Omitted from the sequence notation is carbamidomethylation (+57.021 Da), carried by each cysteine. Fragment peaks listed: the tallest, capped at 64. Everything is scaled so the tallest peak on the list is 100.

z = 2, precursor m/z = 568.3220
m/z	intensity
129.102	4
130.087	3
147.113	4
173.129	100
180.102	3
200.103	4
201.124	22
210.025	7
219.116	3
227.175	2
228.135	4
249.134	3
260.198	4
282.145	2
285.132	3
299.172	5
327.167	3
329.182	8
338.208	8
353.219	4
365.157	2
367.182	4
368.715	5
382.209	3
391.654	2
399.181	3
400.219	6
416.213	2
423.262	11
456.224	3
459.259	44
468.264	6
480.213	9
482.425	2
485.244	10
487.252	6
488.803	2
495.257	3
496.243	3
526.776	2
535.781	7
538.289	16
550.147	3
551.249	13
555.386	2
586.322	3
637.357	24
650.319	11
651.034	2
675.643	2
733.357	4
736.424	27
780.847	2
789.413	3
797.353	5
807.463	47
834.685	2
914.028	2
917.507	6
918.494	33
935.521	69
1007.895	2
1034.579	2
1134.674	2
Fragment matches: 147.11: y1 +K, 260.20: y2 +L, 423.26: y3 +Y, 538.29: y4 +D, 637.36: y5 +V, 736.42: y6 +V, 368.72: y6^2+, 807.46: y7 +A, 935.52: y8 +Q, 468.26: y8^2+, 201.12: b2 +TV, 329.18: b3 +Q, 400.22: b4 +A, 129.10: y1-H2O, 130.09: y1-NH3, 917.51: y8-H2O, 918.49: y8-NH3, 459.26: y8-H2O^2+, 382.21: b4-H2O, 173.13: a2, 200.10: internal QA, 228.14: internal VQ, 299.17: internal VQA
Sequence: TVQAVVDYLK, very strong
Elemental formula: C52H86N12O16
Theoretical neutral mass: 1134.6285 Da
Precursor mass error: +0.9 ppm
Matched intensity: 74%
Backbone bonds with an ion: 8 of 9
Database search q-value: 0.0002
Organism: Dehalococcoides mccartyi
Neutral mass: 1134.629 Da
Order taken from the database: T1-V2

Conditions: The biological source of the sample is Dehalococcoides mccartyi CBDB1. The study examines how the proteome and the lysine acetylome of the organohalide-respiring bacterium Dehalococcoides mccartyi strain CBDB1 change across growth phases when it grows on 1,2,3-trichlorobenzene. Triplicate cultures were harvested in exponential and stationary phase. A second experiment also covered the inoculum and a control culture without electron acceptor, alongside transcript quantification of reductive dehalogenase genes. The protease used was trypsin.